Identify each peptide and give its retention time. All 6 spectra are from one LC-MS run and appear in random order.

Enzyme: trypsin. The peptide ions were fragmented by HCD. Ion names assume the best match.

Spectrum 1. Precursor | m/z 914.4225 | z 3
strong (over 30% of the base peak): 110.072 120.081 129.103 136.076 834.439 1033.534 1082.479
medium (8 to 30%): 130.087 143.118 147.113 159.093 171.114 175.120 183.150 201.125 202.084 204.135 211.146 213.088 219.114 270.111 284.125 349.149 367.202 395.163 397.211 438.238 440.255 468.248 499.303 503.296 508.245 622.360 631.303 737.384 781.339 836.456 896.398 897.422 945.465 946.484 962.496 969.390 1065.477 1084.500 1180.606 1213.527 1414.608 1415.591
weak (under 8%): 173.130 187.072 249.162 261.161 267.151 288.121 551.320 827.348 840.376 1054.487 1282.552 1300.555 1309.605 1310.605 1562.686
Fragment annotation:
y1 +K: 147.113
y2 +G: 204.135
y3 +Y: 367.202
y4 +A: 438.238
y5 +L: 551.320
y6 +A: 622.360
y7 +D: 737.384
y8 +P: 834.439
y9 +Q: 962.496
y10 +A: 1033.534
y11 +F: 1180.606
b2 +GE: 187.072
b3 +T: 288.121
b9: 969.390
b10 +L: 1082.479
b11 +M: 1213.527
b12 +S: 1300.555
b13 +N: 1414.608
b14++ +F: 781.339
y1-H2O: 129.103
y1-NH3: 130.087
y9-NH3: 945.465
b3-H2O: 270.111
b12-H2O: 1282.552
a10: 1054.487
int TV-CO: 173.130
int TV: 201.125
int SN: 202.084
int PD: 213.088
int FA: 219.114
int PDA: 284.125
int PDAL: 397.211
int PDALA: 468.248
H immonium: 110.072
F immonium: 120.081
Y immonium: 136.076
Matches:
1. GETVSNHDELMSNFFAQPDALAYGK, 99%
Eluted at 60.8 min

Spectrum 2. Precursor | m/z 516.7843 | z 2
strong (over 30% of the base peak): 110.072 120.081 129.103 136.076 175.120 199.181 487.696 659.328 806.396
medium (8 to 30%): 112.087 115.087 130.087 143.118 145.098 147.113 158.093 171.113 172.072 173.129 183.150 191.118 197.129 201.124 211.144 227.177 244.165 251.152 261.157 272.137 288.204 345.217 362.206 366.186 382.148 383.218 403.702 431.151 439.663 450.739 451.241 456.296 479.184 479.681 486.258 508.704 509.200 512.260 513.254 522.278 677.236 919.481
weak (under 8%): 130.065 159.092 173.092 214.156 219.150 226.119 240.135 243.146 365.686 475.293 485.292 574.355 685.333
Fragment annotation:
y1 +R: 175.120
y3 +HA: 383.218
y4 +E: 512.260
y5 +F: 659.328
y6 +F: 806.396
y6++: 403.702
y7 +L: 919.481
b2 +LL: 227.177
y1-NH3: 158.093
y3-NH3: 366.186
y7-H2O++: 451.241
a2: 199.181
H immonium: 110.072
R-NH3 immonium: 112.087
F immonium: 120.081
Matches:
1. LLFFEHAR, 99%
Eluted at 34.2 min

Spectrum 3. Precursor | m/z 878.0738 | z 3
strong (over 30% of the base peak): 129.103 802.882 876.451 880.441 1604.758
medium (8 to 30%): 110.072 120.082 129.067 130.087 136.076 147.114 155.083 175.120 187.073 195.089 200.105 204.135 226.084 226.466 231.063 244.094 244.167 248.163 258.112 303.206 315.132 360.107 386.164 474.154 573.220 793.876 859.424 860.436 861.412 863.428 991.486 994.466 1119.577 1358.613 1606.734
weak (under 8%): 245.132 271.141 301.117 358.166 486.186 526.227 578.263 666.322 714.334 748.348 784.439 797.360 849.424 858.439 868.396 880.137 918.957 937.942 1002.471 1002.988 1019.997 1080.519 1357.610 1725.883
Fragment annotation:
y1 +K: 147.114
y2 +T: 248.163
y6: 666.322
y9 +PVE: 991.486
y10 +K: 1119.577
y15: 1604.758
y15++: 802.882
y18++ +NGV: 937.942
y19++ +E: 1002.471
y21++ +GV: 1080.519
b2 +GA: 129.067
b3 +A: 200.105
b4 +D: 315.132
y1-H2O: 129.103
y1-NH3: 130.087
y15-H2O++: 793.876
int AAD: 258.112
int NGV: 271.141
int ENG: 301.117
int PESGD: 486.186
Matches:
1. GAADASGVENGVPESGDKPVEMATDTK, 99%
Eluted at 34.0 min

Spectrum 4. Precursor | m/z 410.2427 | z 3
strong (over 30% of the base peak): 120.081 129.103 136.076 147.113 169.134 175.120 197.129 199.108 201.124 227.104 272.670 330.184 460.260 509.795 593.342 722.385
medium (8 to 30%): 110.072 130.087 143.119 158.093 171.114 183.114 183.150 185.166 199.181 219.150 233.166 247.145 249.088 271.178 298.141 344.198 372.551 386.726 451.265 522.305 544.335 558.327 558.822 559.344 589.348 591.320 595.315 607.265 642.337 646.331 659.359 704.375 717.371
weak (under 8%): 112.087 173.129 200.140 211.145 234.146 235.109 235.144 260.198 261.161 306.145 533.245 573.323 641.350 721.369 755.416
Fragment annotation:
y1 +R: 175.120
y5: 544.335
y5++: 272.670
y6 +D: 659.359
y6++: 330.184
y7++ +L: 386.726
y8++ +F: 460.260
y9++ +V: 509.795
y10++ +P: 558.327
y10+++: 372.551
b2 +IP: 211.145
y1-NH3: 158.093
y6-H2O: 641.350
y6-NH3: 642.337
y7-NH3: 755.416
a2: 183.150
int PVF: 344.198
R-NH3 immonium: 112.087
F immonium: 120.081
Matches:
1. IPVFLDGGVRR, 85%
2. LPVFLDGGVRR, 15%
The I/L forms fit the peaks equally well.
Eluted at 36.4 min

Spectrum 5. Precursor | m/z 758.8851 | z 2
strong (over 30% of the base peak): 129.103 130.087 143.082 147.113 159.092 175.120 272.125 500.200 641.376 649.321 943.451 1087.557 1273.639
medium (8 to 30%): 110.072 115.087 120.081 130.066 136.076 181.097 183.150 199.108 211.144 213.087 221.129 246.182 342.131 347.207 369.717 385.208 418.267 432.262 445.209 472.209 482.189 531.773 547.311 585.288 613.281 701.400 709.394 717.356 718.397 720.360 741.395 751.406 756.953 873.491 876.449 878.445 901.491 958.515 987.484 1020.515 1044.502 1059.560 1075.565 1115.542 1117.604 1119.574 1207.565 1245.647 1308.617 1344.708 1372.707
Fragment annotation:
y1 +K: 147.113
y5: 649.321
y6 +A: 720.360
y8 +GV: 876.449
y11 +LQQ: 1245.647
b2 +AA: 143.082
b3 +E: 272.125
b4 +L: 385.208
y1-H2O: 129.103
y1-NH3: 130.087
y9-NH3: 987.484
y10-NH3: 1115.542
a2: 115.087
int APFE: 445.209
F immonium: 120.081
Matches:
1. AAELQQGVAPFEEK, 99%
Eluted at 36.2 min

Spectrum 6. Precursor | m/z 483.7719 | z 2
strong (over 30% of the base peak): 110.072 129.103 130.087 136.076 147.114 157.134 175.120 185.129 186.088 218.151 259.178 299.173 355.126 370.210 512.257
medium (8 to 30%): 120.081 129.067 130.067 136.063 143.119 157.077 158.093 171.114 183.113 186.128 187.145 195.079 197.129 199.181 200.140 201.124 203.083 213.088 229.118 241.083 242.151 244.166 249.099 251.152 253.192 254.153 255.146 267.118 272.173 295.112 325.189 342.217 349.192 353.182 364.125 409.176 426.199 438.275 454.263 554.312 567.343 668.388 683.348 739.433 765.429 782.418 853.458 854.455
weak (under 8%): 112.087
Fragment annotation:
y1 +R: 175.120
y4 +HLE: 554.312
y5 +E: 683.348
y6 +V: 782.418
y7 +A: 853.458
b2 +IA: 185.129
y1-NH3: 158.093
a2: 157.134
H immonium: 110.072
R-NH3 immonium: 112.087
Matches:
1. IAVEHLER, 95%
Eluted at 16.7 min